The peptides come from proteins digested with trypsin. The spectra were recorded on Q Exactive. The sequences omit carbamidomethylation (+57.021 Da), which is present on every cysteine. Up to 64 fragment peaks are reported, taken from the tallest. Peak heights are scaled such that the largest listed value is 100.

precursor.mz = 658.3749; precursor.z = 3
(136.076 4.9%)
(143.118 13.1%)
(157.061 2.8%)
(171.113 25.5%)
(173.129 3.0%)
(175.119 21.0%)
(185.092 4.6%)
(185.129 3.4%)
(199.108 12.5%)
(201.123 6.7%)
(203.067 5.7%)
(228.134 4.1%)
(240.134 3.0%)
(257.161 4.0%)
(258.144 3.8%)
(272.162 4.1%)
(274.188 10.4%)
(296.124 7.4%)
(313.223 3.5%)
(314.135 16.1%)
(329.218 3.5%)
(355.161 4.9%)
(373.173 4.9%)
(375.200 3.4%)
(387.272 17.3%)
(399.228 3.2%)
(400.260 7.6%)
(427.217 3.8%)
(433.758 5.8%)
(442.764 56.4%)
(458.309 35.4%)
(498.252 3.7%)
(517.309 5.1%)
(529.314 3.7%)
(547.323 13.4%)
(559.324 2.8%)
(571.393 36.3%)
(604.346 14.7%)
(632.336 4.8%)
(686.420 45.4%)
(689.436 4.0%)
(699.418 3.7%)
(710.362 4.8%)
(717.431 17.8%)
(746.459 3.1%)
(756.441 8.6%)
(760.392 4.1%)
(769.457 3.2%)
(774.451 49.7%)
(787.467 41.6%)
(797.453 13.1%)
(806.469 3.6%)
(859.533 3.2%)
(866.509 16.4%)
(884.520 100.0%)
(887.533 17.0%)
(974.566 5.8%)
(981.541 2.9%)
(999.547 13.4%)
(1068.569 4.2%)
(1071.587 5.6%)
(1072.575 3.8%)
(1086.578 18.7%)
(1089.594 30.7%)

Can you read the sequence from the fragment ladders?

Precursor: m/z 658.3749; charge: 3+; neutral mass: 1972.103 Da.

y ladder, starting at 19.018 for water plus a proton, read from the C-terminus:
y1 175.119: +156.101 = R
y2 274.188: +99.069 = V
y3 387.272: +113.084 = L/I
y4 458.309: +71.037 = A
y5 571.393: +113.084 = L/I
y6 686.420: +115.027 = D
y7 787.467: +101.047 = T
y8 884.520: +97.053 = P
y9 999.547: +115.027 = D
y10 1086.578: +87.031 = S
Remaining mass between the last y ion and MH+: 886.53 = residues left unassigned

b series from the N-terminal end, starting value H+ (1.007):
b 329.218: +328.211 = residues left unassigned
b 400.260: +71.042 = A
b 547.323: +147.063 = F
b 604.346: +57.023 = G
b 717.431: +113.085 = L/I
b 774.451: +57.020 = G
b 887.533: +113.082 = L/I
b 974.566: +87.033 = S
b 1089.594: +115.028 = D

Reading, N- to C-terminus: (328.211 Da)AFGLGLSDPTDLALVR (unresolved stretches are given as masses). Any L could be I.

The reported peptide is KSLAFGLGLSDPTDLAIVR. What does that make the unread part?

The gap of 328.211 is KSL, calculated 328.211.
Calculated mass 1972.099 Da; observed 1972.103 Da.

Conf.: firm
Peak labels: 175.119 -> y1; 274.188 -> y2; 387.272 -> y3; 458.309 -> y4; 571.393 -> y5; 686.420 -> y6; 787.467 -> y7; 884.520 -> y8; 442.764 -> y8^2; 999.547 -> y9; 1086.578 -> y10; 329.218 -> b3; 400.260 -> b4; 547.323 -> b5; 604.346 -> b6; 717.431 -> b7; 774.451 -> b8; 887.533 -> b9; 974.566 -> b10; 1089.594 -> b11; 257.161 -> y2-NH3; 769.457 -> y7-H2O; 866.509 -> y8-H2O; 433.758 -> y8-H2O^2; 981.541 -> y9-H2O; 1068.569 -> y10-H2O; 199.108 -> b2-NH3; 529.314 -> b5-H2O; 699.418 -> b7-H2O; 756.441 -> b8-H2O; 1071.587 -> b11-H2O; 1072.575 -> b11-NH3; 689.436 -> a7; 746.459 -> a8; 143.118 -> internal-GL-CO; 171.113 -> internal-GL; 173.129 -> internal-SL-CO; 185.129 -> internal-LA; 201.123 -> internal-SL; 203.067 -> internal-SD; 228.134 -> internal-GLG; 240.134 -> internal-GLS-H2O; 258.144 -> internal-GLS; 272.162 -> internal-SLA; 296.124 -> internal-DPT-H2O; 314.135 -> internal-DPT; 373.173 -> internal-GLSD; 375.200 -> internal-FGLG; 427.217 -> internal-PTDL; 498.252 -> internal-PTDLA